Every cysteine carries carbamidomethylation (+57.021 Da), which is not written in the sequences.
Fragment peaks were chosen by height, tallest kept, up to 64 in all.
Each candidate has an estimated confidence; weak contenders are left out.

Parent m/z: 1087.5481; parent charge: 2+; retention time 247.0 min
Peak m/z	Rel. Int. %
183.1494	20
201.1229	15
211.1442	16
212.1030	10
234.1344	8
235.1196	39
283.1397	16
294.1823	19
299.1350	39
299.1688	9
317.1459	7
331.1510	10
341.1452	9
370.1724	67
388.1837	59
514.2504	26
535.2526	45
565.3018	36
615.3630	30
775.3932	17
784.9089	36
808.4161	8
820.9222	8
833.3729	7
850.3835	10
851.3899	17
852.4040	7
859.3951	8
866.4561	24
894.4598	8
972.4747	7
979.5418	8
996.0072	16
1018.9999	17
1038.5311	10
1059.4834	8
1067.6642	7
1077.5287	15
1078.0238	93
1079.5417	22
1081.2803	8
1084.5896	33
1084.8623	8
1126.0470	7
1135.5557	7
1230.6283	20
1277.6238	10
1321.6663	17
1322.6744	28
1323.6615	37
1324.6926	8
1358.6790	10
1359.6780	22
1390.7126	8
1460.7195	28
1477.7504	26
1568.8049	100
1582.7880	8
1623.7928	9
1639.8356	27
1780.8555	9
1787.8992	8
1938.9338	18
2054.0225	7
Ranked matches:
- (carb)-SVSAFAPICNPVLCPWGKK [0.90]
Formula: C98H152N26O26S2
Theoretical neutral mass: 2173.0813 Da
Precursor mass error: +0.2 ppm
Intensity explained: 37%
Backbone bonds with an ion: 8 of 18
Protein match: S-formylglutathione hydrolase (ESD, P10768)
Location: 168-186
Taxon: Homo sapiens
Ions assigned: 212.1030 is b(2)-H2O | 299.1350 is b(3)-H2O | 317.1459 is b(3) | 370.1724 is b(4)-H2O | 388.1837 is b(4) | 535.2526 is b(5) | 615.3630 is y(5) | 775.3932 is y(6) | 784.9089 is y(13) 2+ | 1084.5896 is y(9) | 1358.6790 is y(11) | 1568.8049 is y(13) | 1639.8356 is y(14)

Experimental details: Sample: Homo sapiens. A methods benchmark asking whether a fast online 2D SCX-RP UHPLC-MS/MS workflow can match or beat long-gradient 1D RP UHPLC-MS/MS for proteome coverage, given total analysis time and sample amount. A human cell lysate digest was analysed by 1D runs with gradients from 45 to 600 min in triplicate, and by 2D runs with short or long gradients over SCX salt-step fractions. Experimental condition: material: cell lysate tryptic digest; method: 1D RP UHPLC-MS/MS, 360 min gradient. Peptides were generated by digestion with trypsin. Fragmentation used: HCD.